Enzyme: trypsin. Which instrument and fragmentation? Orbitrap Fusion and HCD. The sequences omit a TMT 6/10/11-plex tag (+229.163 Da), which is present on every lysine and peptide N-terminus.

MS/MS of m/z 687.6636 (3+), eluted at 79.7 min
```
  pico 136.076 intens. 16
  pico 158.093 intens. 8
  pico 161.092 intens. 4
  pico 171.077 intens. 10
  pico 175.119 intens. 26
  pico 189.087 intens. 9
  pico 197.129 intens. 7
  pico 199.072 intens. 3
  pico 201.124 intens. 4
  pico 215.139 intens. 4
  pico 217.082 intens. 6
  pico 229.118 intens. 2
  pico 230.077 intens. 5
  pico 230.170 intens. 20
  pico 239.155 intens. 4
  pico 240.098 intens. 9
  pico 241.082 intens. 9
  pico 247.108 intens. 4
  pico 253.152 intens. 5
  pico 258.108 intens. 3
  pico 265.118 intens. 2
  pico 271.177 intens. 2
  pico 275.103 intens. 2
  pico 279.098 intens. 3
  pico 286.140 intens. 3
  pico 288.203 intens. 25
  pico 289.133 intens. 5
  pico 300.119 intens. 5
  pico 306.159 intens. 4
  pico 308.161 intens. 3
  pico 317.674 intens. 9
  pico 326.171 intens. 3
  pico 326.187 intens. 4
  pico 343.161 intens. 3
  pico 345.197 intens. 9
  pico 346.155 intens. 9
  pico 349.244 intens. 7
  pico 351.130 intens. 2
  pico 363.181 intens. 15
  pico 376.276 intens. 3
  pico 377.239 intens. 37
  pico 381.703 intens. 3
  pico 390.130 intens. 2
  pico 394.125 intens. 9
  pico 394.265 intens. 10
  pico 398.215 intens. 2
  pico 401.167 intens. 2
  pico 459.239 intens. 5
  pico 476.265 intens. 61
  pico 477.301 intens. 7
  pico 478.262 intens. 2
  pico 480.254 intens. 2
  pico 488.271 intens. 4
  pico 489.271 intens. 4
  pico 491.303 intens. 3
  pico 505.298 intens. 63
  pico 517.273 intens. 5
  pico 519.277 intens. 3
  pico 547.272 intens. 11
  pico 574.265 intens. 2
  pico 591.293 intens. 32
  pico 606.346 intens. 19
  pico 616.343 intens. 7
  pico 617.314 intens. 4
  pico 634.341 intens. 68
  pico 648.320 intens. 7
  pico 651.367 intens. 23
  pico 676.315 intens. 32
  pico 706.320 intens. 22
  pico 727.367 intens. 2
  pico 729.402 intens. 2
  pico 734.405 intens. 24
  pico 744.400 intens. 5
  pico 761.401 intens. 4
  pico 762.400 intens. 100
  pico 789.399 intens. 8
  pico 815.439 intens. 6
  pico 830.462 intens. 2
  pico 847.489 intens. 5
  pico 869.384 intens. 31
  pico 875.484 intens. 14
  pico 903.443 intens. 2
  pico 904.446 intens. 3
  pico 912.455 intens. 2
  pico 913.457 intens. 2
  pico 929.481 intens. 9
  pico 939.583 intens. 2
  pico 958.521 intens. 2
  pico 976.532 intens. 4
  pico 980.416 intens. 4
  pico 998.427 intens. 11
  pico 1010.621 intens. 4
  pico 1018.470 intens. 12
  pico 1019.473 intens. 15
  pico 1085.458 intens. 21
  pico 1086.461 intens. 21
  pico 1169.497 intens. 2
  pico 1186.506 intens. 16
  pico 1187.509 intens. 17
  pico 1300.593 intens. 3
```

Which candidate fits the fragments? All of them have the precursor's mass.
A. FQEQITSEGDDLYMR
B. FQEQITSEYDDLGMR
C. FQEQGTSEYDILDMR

Answer: B

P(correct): 0.99
Fragment annotation: 136.076 immonium Y; 158.093 y1-NH3; 161.092 int TS-CO; 171.077 int TS-H2O; 175.119 y1; 189.087 int TS; 197.129 int IT-H2O; 199.072 int SE-H2O; 201.124 int DL-CO; 215.139 int IT; 217.082 int SE; 229.118 int DL; 230.170 tag ion; 240.098 int QE-H2O; 258.108 int QE; 279.098 int YD; 286.140 int DLG; 289.133 y2-NH3; 306.159 y2; 346.155 y3-NH3; 349.244 a1; 363.181 y3; 377.239 b1; 394.125 int YDD; 401.167 int DDLG; 459.239 y4-NH3; 476.265 y4; 477.301 a2; 488.271 b2-NH3; 505.298 b2; 574.265 y5-NH3; 591.293 y5; 606.346 a3; 617.314 b3-NH3; 634.341 b3; 706.320 y6; 734.405 a4; 762.400 b4; 847.489 a5; 869.384 y7; 875.484 b5; 958.521 b6-H2O; 976.532 b6; 980.416 y8-H2O; 998.427 y8; 1085.458 y9; 1086.461 y9 isotope; 1186.506 y10; 1187.509 y10 isotope